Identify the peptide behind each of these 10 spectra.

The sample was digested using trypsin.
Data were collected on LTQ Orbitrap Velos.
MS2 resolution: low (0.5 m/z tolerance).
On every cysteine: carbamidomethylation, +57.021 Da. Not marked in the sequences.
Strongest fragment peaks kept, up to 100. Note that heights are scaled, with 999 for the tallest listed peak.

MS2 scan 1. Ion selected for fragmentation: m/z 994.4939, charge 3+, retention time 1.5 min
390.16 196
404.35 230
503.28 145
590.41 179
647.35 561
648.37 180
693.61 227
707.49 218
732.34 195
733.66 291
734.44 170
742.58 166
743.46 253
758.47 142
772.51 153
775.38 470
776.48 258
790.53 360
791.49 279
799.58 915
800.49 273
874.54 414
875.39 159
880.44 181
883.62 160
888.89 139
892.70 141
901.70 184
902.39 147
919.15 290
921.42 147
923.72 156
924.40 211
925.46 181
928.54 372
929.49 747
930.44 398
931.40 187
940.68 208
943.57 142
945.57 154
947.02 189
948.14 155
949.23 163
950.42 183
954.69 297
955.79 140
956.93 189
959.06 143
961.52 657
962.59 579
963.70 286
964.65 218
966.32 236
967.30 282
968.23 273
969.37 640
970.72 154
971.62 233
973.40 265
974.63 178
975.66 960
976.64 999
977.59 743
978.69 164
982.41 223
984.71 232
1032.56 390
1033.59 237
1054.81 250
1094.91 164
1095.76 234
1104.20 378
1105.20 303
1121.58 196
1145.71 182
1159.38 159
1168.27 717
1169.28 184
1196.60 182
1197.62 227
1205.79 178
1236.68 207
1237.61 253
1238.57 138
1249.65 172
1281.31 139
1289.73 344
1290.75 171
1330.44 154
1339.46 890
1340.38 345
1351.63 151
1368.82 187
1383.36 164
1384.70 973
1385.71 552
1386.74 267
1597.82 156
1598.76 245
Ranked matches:
- GGGRPDMAQAGGTDAAALPAALASVQGWVSAK, probability 0.90
Monoisotopic mass: 2980.4825 Da; Order not shown by the fragments: G1-A16, A17-L18, P19-A20, S30-K32
Marked peaks:
404.35: y4
590.41: y5
647.35: y6
648.37: y6 isotope
707.49: b16++
775.38: y7
776.48: y7 isotope
790.53: b18-H2O++
799.58: b18++
874.54: y8
875.39: y8 isotope
883.62: b20++
919.15: b21++
924.40: b10-NH3
961.52: y9
975.66: b22++
1032.56: y10
1033.59: y10 isotope
1054.81: b24++
1104.20: b25++
1145.71: y11
1168.27: b26++
1196.60: b27++
1289.73: b28++
1339.46: b29++
1384.70: y14
1385.71: y14 isotope
1597.82: b18

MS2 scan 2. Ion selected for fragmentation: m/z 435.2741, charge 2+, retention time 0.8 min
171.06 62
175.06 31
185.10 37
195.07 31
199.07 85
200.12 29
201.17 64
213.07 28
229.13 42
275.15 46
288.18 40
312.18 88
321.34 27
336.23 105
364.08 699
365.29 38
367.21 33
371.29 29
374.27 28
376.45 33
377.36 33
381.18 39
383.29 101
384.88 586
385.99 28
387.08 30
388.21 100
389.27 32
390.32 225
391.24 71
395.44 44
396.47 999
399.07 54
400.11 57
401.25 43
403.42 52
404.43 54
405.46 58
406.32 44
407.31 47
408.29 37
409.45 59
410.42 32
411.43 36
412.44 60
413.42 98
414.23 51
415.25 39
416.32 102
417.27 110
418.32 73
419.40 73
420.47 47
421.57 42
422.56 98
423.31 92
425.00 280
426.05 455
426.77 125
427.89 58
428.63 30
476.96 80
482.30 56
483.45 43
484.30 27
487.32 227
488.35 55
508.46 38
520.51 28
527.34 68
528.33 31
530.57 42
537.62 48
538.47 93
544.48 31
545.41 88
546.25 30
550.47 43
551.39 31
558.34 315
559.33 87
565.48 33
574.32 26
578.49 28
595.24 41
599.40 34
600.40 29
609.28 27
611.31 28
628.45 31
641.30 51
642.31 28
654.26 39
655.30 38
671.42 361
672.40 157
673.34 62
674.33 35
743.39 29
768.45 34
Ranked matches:
- TPLAVIAGK, probability 0.99
Monoisotopic mass: 868.5382 Da; Order not shown by the fragments: A7-K9
Marked peaks:
171.06: a2
199.07: b2
275.15: y3
312.18: b3
336.23: y7++
383.29: b4
384.88: y8++
388.21: y4
389.27: y4 isotope
426.05: parent-H2O++
482.30: b5
487.32: y5
488.35: y5 isotope
558.34: y6
559.33: y6 isotope
671.42: y7
672.40: y7 isotope
768.45: y8

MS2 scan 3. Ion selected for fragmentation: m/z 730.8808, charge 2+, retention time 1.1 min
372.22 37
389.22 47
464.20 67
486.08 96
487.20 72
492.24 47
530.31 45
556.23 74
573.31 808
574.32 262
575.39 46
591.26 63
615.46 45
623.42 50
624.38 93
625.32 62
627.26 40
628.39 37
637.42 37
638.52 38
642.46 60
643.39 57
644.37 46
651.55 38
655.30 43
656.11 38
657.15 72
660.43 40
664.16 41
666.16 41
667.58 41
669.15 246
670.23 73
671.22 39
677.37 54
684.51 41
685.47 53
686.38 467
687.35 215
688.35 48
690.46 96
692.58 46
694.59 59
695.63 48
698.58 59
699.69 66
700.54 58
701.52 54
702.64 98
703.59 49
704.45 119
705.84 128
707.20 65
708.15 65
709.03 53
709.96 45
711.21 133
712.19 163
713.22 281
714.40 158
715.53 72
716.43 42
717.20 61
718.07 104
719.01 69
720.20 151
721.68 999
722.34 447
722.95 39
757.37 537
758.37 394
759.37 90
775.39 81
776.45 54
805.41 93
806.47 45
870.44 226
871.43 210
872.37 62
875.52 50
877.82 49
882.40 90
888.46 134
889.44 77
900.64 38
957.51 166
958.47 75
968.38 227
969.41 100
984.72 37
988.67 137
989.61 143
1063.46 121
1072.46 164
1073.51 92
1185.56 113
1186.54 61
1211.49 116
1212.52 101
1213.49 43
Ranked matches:
- QFIDSLALPEAEK, probability 0.99
Monoisotopic mass: 1459.7559 Da; Order not shown by the fragments: Q1-I3, P9-K13
Marked peaks:
372.22: b3-NH3
389.22: b3
556.23: y5-NH3
573.31: y5
591.26: b5
686.38: y6
704.45: b6
721.68: parent-H2O++
757.37: y7
775.39: b7
870.44: y8
888.46: b8
889.44: b8 isotope
957.51: y9
958.47: y9 isotope
1072.46: y10
1073.51: y10 isotope
1185.56: b11 or y11

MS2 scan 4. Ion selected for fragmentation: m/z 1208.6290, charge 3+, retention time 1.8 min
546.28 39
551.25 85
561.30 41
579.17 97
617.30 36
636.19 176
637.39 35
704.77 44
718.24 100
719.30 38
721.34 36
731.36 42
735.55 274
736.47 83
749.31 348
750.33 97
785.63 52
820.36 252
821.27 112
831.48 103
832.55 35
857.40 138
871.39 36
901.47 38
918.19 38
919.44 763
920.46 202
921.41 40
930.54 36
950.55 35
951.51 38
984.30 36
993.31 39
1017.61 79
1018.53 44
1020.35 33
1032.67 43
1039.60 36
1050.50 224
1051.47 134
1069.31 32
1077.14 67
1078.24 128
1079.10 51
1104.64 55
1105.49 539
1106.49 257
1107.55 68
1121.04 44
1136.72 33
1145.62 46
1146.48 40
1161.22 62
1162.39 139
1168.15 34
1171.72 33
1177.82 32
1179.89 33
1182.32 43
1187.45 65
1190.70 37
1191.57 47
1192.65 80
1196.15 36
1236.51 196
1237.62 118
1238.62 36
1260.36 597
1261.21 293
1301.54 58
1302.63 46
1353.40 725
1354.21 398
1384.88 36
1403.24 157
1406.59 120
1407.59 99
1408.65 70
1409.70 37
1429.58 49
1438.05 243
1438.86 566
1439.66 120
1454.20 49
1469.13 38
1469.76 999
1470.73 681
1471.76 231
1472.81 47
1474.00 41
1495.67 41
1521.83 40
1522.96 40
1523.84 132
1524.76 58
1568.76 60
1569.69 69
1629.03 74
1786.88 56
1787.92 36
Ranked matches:
- (pyro)-QAGEPLGIAVWPVGLDAEPTAVPVQQSVITAEIER, probability 0.99
Monoisotopic mass: 3622.8883 Da; Order not shown by the fragments: Q1-L6, P12-V13, G14-L15, D16-E18, P19-V22, P23-Q25, E32-R35
Marked peaks:
546.28: y4
551.25: a6
561.30: b6-H2O
579.17: b6
617.30: y5
636.19: b7
718.24: y6
719.30: y6 isotope
721.34: a8
731.36: b8-H2O
735.55: y13++
749.31: b8
750.33: b8 isotope
820.36: b9
821.27: b9 isotope
831.48: y7
832.55: y7 isotope
901.47: b10-H2O
919.44: b10 or y17++
930.54: y8
1017.61: y9
1018.53: y9 isotope
1077.14: y20++
1078.24: b22++
1105.49: b11
1106.49: b11 isotope
1145.62: y10
1146.48: y10 isotope
1162.39: y22++
1260.36: y24++
1301.54: b13
1302.63: b13 isotope
1353.40: y25++
1403.24: y26++
1438.05: y27++
1469.76: y13
1470.73: y13 isotope
1569.69: b16-NH3
1786.88: b18
1787.92: b18 isotope

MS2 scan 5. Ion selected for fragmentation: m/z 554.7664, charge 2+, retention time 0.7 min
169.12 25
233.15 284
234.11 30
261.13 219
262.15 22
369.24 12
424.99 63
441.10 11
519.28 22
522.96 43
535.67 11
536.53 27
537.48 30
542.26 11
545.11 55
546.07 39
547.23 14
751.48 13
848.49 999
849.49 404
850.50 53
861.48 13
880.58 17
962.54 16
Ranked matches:
- M(ox)IPGFEDGVK, probability 0.90
Monoisotopic mass: 1107.5270 Da; Order not shown by the fragments: M1-I2, P3-V9
Marked peaks:
233.15: a2
261.13: b2
424.99: y8++
848.49: y8
849.49: y8 isotope
962.54: b9

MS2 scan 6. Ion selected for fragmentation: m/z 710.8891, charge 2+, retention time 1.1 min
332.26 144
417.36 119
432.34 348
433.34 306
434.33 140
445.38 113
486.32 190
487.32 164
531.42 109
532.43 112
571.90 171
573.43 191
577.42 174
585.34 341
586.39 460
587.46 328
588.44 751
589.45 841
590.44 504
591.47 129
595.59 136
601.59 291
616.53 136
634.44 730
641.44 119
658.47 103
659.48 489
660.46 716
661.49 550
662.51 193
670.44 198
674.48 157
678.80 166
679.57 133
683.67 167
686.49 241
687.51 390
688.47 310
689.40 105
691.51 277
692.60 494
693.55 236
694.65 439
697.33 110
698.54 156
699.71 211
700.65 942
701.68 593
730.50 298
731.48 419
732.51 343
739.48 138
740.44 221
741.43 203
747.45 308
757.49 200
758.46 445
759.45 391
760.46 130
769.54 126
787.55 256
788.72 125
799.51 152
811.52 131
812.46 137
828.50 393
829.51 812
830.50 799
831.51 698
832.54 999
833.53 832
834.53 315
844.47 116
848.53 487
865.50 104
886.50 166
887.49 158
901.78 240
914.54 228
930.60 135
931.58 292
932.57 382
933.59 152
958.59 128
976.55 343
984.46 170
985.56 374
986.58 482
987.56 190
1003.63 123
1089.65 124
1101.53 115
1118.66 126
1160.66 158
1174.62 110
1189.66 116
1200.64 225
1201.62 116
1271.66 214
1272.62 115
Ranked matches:
- FLALQTLGTETAR, probability 0.99
Monoisotopic mass: 1419.7722 Da; Order not shown by the fragments: F1-L2, T9-R13
Marked peaks:
332.26: b3
417.36: a4
445.38: b4
573.43: b5
577.42: y5
634.44: y6
674.48: b6
747.45: y7
769.54: b7-H2O
787.55: b7
788.72: b7 isotope
844.47: b8
848.53: y8
976.55: y9
1089.65: y10
1160.66: y11

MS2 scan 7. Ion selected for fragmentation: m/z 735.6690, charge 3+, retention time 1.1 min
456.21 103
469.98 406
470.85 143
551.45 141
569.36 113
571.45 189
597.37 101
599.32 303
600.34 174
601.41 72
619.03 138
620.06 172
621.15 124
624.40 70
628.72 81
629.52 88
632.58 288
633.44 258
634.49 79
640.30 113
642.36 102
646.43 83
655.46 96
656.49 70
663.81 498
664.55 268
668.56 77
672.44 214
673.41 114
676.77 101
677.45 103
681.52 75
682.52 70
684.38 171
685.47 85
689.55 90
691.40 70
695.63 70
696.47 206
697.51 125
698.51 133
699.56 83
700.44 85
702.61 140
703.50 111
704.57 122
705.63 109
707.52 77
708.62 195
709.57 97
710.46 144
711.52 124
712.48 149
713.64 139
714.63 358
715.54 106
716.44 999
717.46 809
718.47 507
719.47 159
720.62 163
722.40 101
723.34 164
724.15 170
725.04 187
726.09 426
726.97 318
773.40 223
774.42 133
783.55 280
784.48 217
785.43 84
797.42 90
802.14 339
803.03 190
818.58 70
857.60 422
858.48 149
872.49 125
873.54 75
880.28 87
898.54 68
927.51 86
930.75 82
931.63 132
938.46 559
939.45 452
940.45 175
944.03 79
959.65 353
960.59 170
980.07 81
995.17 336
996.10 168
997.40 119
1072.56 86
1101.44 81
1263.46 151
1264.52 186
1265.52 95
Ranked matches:
- TDAGM(ox)FDVSHMTIVDLHGSR, probability 0.99
Monoisotopic mass: 2203.9990 Da; Order not shown by the fragments: T1-D2, G4-M5, F6-V8, S9-M11, G18-R20
Marked peaks:
456.21: y4
569.36: y5
624.40: y11-H2O++
655.46: b12++
663.81: y18+++
676.77: y12++
684.38: y6
685.47: y6 isotope
783.55: y7
857.60: y15++
944.03: b17++
959.65: y17++
995.17: y18++
997.40: y9

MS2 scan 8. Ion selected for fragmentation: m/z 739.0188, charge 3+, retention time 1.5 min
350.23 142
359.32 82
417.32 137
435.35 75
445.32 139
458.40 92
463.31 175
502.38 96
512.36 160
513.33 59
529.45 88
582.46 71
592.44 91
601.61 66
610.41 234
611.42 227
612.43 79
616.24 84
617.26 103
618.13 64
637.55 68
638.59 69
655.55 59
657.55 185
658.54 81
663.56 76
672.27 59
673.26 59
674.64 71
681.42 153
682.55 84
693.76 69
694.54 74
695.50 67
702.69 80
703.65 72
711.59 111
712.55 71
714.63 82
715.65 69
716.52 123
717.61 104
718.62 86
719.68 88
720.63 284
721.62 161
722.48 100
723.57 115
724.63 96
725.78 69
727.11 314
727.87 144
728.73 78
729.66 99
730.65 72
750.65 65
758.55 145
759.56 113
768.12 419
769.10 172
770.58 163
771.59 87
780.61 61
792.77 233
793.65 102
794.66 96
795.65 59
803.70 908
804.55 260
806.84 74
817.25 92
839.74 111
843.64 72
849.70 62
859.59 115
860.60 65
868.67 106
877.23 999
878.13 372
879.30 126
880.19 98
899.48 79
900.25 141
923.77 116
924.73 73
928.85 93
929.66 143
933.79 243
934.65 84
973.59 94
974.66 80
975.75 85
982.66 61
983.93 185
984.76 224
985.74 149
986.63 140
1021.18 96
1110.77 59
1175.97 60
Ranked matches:
- (pyro)-QHTLFAGEDFLNTFVAEHR, probability 0.99
Monoisotopic mass: 2214.0494 Da; Order not shown by the fragments: Q1-T3, G7-L11, A16-H18
Marked peaks:
350.23: b3
435.35: a4
445.32: b4-H2O
463.31: b4
512.36: y4
513.33: y4 isotope
610.41: b5
611.42: y5
612.43: y5 isotope
681.42: b6
682.55: b6 isotope
729.66: b13++
758.55: y6
768.12: y13++
803.70: y14++
859.59: y7
860.60: y7 isotope
877.23: y15++
933.79: y16++
973.59: y8
1021.18: b18++

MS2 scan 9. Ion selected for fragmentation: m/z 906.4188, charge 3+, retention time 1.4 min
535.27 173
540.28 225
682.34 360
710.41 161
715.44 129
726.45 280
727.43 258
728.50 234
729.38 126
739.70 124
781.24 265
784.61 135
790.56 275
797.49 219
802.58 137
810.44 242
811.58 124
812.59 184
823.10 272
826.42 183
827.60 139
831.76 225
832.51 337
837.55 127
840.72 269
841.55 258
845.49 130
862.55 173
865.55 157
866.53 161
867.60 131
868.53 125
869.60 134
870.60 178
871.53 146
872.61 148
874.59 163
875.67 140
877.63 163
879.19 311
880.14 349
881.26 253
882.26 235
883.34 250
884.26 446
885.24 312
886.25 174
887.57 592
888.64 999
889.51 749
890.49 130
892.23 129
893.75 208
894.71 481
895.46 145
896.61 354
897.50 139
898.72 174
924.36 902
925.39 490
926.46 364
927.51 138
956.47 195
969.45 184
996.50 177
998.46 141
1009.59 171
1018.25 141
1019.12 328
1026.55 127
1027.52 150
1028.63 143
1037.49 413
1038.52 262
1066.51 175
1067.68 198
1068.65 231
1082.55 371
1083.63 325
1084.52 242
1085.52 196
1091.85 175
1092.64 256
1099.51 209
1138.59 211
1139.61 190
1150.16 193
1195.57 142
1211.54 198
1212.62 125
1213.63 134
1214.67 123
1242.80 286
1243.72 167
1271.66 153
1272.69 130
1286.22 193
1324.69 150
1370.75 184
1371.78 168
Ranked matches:
- EAIHLYGPDYGFDTTINQFDWSK, probability 0.99
Monoisotopic mass: 2716.2445 Da; Order not shown by the fragments: E1-D9, Y10-T14, D20-W21, S22-K23
Marked peaks:
535.27: y4
682.34: y5
790.56: b14++
810.44: y6
811.58: y6 isotope
888.64: b16-H2O++
924.36: y7
925.39: y7 isotope
996.50: b9
1037.49: y8
1038.52: y8 isotope
1138.59: y9
1139.61: y9 isotope
1242.80: b21++

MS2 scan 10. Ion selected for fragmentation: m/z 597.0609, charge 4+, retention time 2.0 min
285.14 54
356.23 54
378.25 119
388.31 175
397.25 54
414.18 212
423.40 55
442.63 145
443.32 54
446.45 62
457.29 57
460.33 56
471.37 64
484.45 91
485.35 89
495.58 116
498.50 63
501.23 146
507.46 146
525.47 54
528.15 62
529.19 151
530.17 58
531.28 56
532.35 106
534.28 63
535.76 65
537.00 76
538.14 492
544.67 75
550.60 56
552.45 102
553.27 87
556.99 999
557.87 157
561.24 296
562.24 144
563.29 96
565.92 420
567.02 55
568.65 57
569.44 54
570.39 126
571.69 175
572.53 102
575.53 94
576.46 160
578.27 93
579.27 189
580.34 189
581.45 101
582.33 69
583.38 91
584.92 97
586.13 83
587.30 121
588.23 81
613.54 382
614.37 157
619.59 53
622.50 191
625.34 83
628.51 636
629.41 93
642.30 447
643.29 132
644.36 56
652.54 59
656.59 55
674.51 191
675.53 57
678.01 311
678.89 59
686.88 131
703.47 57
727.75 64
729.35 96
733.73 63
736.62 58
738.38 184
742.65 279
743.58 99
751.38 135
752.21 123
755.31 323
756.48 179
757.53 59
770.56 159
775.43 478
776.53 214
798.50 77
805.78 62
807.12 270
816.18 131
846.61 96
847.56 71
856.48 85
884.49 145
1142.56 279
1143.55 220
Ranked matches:
- ANEVDLLEEELGNLATLTDVVK, probability 0.99
Monoisotopic mass: 2384.2323 Da; Order not shown by the fragments: A1-V4, G12-L14, D19-K22
Marked peaks:
397.25: b4-NH3
414.18: b4
460.33: y4
529.19: b5
530.17: b5 isotope
556.99: y11-H2O++
561.24: y5
562.24: y5 isotope
565.92: y11++
613.54: y12-H2O++
622.50: y12++
625.34: b6-NH3
628.51: b11++
642.30: b6
643.29: b6 isotope
674.51: y6
675.53: y6 isotope
678.01: y13-H2O++
686.88: y13++
738.38: b7-NH3
751.38: y14++
755.31: b7
756.48: b7 isotope
770.56: b14++
775.43: y7
776.53: y7 isotope
816.18: y15++
846.61: y8
856.48: b16++ or a8
884.49: b8
1142.56: b10
1143.55: b10 isotope